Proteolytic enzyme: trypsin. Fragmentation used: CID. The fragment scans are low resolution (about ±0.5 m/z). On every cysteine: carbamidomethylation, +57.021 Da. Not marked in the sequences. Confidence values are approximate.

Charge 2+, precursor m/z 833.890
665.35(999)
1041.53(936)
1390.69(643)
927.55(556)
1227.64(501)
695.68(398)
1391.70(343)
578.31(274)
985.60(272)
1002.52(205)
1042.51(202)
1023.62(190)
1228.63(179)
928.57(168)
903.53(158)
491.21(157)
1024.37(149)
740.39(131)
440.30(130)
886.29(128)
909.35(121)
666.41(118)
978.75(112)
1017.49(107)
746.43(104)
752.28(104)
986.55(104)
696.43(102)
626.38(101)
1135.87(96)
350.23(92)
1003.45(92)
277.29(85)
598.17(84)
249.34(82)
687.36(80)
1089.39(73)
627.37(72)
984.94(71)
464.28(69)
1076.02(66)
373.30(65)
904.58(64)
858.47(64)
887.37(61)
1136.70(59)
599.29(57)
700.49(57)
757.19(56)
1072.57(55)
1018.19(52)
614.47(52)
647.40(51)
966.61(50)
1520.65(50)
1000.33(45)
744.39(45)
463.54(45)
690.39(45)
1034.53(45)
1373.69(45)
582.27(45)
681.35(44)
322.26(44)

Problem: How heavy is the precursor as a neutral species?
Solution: 1665.765 Da, from (m/z − 1.00728) × 2.

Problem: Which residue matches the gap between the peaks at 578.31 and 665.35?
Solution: Gap 87.04: serine (S), residue mass 87.03.

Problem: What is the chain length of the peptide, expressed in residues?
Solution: Its length is 13 residues.

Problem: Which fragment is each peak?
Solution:
mz,ion
249.34,a2
277.29,b2
440.30,b3
464.28,y8^2+
491.21,y4
578.31,y5
614.47,y10^2+
626.38,b4
647.40,y6-18
665.35,y6
666.41,y6 isotope
695.68,y11^2+
740.39,b5
746.43,y7-18
752.28,y12^2+
903.53,b6
904.58,b6 isotope
927.55,y8
928.57,y8 isotope
1002.52,b7
1003.45,b7 isotope
1023.62,y9-18
1041.53,y9
1042.51,y9 isotope
1072.57,b8-17
1227.64,y10
1228.63,y10 isotope
1390.69,y11
1520.65,b12

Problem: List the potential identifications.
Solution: YIYWNYVSSSQEK [confident]

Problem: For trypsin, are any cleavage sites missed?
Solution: It has none.

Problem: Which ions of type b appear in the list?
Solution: b2, b3, b4, b5, b6, b7 and b12.

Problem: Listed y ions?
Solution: y4, y5, y6, y8, y9, y10, y11 and y12.